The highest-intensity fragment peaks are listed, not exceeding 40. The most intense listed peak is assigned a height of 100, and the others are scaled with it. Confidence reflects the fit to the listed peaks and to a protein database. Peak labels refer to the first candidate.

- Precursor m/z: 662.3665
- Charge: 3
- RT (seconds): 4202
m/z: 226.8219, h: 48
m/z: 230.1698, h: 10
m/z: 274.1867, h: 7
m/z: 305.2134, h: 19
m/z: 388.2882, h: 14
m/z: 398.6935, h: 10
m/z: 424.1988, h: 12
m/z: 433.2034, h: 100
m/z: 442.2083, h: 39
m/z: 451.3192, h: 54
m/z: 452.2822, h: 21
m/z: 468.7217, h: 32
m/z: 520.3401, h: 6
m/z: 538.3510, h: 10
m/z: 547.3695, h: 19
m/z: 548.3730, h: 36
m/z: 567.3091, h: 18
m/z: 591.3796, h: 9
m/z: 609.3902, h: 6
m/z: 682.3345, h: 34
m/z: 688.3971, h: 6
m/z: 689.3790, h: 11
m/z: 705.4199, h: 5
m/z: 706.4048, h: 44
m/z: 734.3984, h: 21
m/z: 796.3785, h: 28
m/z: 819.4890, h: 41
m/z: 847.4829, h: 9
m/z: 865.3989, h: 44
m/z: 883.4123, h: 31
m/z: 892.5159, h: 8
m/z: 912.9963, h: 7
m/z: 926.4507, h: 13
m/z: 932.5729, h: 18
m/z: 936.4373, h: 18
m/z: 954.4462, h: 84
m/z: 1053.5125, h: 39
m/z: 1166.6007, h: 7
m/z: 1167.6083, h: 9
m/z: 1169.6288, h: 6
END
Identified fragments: y1 (451.3192); y2 (538.3510); y3 (609.3902); y4 (706.4048); y5 (819.4890); y6 (932.5729); b1 (452.2822); b2 (567.3091); b3 (682.3345); b4 (796.3785); b5 (883.4123); b6 (954.4462); b7 (1053.5125); b8 (1166.6007); y2-H2O (520.3401); y3-H2O (591.3796); y4-H2O (688.3971); y4-NH3 (689.3790); b5-H2O (865.3989); b6-H2O (936.4373); a6 (926.4507); whole tag (305.2134); b8 13C (1167.6083)
Best hit: [TMTpro]-FDDNSAVLIN[Ammonia-loss]ASK[TMTpro]
Confidence in the match: medium
Precursor neutral mass: 1984.078 Da

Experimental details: The digest was prepared with trypsin. Acquisition was done on Orbitrap Fusion Lumos.